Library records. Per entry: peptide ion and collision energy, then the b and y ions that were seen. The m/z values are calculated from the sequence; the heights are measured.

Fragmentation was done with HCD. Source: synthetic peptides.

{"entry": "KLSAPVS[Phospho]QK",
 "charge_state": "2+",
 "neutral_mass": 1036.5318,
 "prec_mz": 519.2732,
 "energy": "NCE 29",
 "MZ": [147.113,242.186,275.171,329.218,400.255,442.170,497.308,596.377,638.291,709.328,796.360,891.434,909.444],
 "intensity": [350,950,150,150,450,100,50,150,550,200,1000,50,350],
 "ann": ["y1","b2","y2","b3","b4","y3","b5","b6","y5","y6","y7","b8","y8"]}

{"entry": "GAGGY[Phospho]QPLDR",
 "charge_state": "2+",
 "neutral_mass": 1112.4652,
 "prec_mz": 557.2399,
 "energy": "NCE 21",
 "MZ": [129.066,175.119,186.087,243.109,290.146,403.230,436.189,464.700,486.138,493.211,500.283,528.729,614.197,628.341,824.334,871.371,928.392,939.361,985.414],
 "intensity": [40,40,30,40,70,10,10,110,160,1000,390,90,110,140,30,70,60,20,110],
 "ann": ["b2","y1","b3","b4","y2","y3","y6^2+","y7^2+","b5","y8^2+","y4","y9^2+","b6","y5","b8","y6","y7","b9","y8"]}

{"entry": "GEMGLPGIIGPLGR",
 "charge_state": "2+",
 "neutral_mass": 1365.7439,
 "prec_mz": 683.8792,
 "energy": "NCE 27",
 "MZ": [187.071,232.140,318.112,375.133,440.274,442.277,488.217,496.816,499.299,612.383,725.467,755.376,782.488,868.460,879.541,992.625,1049.647],
 "intensity": [30,10,40,80,220,20,150,20,90,90,10,30,50,10,1000,20,50],
 "ann": ["b2","y2","b3","b4","y9^2+","y4","b5","y10^2+","y5","y6","y7","b8","y8","b9","y9","y10","y11"]}

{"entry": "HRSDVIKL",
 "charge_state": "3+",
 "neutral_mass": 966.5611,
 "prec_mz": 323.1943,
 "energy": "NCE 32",
 "MZ": [132.102,147.587,191.103,248.617,260.197,294.167,298.151,354.693,373.281,496.226,595.295,708.379],
 "intensity": [150,50,30,940,70,40,100,10,10,1000,530,70],
 "ann": ["y1","b2^2+","b3^2+","b4^2+","y2","b2","b5^2+","b6^2+","y3","b4","b5","b6"]}

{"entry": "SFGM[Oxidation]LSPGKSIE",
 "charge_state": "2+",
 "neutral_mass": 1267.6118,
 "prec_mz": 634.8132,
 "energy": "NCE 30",
 "MZ": [148.060,235.108,261.145,292.129,348.177,439.165,461.229,476.271,489.252,504.745,517.763,533.293,561.287,591.297,630.346,639.281,717.378,830.462,921.450,977.497,1008.482,1034.519,1121.566],
 "intensity": [260,170,80,330,30,260,20,50,40,60,20,70,20,20,1000,120,560,200,40,40,150,200,40],
 "ann": ["y1","b2","y2","b3","y3","b4","b9^2+","y4","y9^2+","b10^2+","y10^2+","y5","b11^2+","y11^2+","y6","b6","y7","y8","b9","y9","b10","y10","b11"]}

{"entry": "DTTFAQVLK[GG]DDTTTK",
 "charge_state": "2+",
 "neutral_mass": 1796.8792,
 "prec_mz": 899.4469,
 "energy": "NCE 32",
 "MZ": [147.113,217.082,248.160,318.130,349.208,450.256,465.198,536.235,565.283,664.294,680.310,740.886,763.362,791.410,876.446,922.448,1035.532,1134.600,1262.659,1333.696,1480.764],
 "intensity": [80,70,170,180,100,170,130,210,220,150,460,40,110,40,40,680,1000,690,400,520,90],
 "ann": ["y1","b2","y2","b3","y3","y4","b4","b5","y5","b6","y6","y12^2+","b7","y13^2+","b8","y7","y8","y9","y10","y11","y12"]}

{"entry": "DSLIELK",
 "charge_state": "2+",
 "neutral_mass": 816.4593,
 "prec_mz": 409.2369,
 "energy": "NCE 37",
 "MZ": [147.113,203.066,260.197,316.150,389.239,502.324,615.408,702.440],
 "intensity": [600,210,1000,30,260,410,90,10],
 "ann": ["y1","b2","y2","b3","y3","y4","y5","y6"]}

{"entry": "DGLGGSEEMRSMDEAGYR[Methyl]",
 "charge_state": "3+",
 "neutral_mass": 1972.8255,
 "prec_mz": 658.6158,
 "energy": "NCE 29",
 "MZ": [173.056,286.140,343.161,480.257,549.753,609.299,615.274,679.795,724.326,744.316,787.832,816.343,844.854,901.396],
 "intensity": [20,30,10,20,10,30,40,30,20,50,80,210,1000,30],
 "ann": ["b2","b3","b4","y4","y9^2+","y5","y10^2+","y11^2+","y6","y12^2+","y13^2+","y14^2+","y15^2+","y16^2+"]}

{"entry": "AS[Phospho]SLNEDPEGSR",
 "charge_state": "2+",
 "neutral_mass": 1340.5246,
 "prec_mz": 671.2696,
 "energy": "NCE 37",
 "MZ": [175.119,262.151,319.172,326.075,448.215,545.268,660.295,789.337,903.380,1016.464],
 "intensity": [40,10,120,30,30,1000,150,170,210,40],
 "ann": ["y1","y2","y3","b3","y4","y5","y6","y7","y8","y9"]}